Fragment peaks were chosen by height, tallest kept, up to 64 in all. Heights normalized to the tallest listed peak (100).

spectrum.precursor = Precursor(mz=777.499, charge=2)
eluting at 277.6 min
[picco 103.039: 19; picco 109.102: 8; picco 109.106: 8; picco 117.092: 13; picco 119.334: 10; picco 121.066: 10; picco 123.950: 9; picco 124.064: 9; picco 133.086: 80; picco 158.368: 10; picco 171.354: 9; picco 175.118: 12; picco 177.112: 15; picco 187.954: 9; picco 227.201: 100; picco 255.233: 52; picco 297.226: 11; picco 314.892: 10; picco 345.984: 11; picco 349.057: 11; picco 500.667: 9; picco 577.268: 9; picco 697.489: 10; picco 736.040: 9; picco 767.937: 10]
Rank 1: no confident match

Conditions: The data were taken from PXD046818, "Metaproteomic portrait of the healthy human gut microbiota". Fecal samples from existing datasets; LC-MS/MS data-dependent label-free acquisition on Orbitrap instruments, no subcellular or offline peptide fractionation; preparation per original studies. Protein digestion was performed with trypsin. Spectra were recorded on orbitrap using HCD fragmentation.